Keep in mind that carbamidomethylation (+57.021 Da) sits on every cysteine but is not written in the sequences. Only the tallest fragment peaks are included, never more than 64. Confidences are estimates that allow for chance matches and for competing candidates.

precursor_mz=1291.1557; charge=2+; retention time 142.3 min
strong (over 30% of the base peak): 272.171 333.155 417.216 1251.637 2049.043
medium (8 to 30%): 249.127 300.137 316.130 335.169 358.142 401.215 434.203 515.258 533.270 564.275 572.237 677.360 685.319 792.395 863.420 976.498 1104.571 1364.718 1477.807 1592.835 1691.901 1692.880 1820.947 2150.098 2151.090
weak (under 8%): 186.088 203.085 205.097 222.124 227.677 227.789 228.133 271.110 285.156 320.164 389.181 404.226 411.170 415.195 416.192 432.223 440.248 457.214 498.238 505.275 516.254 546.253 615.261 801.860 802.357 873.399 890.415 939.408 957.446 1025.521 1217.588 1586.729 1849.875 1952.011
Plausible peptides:
1) FGQVTPMEVDILFQLADLYEPR [confident]
Modified residues: none
Chemical formula: C119H181N27O35S
Error: +1.3 ppm
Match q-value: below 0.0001
Order not fixed by the main ion series: F1-G2, P21-R22
Fragment assignments:
- 186.088: int. GQ
- 205.097: b2+
- 228.133: int. QV
- 272.171: y2+
- 285.156: int. GQV
- 316.130: b3-NH3+
- 333.155: b3+
- 358.142: int. PME
- 401.215: y3+
- 415.195: b4-NH3+
- 432.223: b4+
- 457.214: int. PMEV
- 505.275: a5+
- 515.258: b5-H2O+
- 516.254: b5-NH3+
- 533.270: b5+
- 564.275: y4+
- 572.237: int. PMEVD
- 677.360: y5+
- 685.319: int. PMEVDI
- 792.395: y6+
- 863.420: y7+
- 890.415: b8+
- 976.498: y8+
- 1104.571: y9+
- 1217.588: b11+
- 1251.637: y10+
- 1364.718: y11+
- 1477.807: y12+
- 1592.835: y13+
- 1691.901: y14+
- 1820.947: y15+
- 1952.011: y16+
- 2049.043: y17+
- 2150.098: y18+
- 2151.090: y18+ M+1

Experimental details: The analysed material came from Cricetulus griseus. Recorded for this sample: strain: CHO-K1 (monoclonal antibody producing); material: cells; medium: SFM-II; treatment: 37 °C (no shift). The sample was digested using trypsin. The measurements used Orbitrap Eclipse as the mass spectrometer and HCD for fragmentation.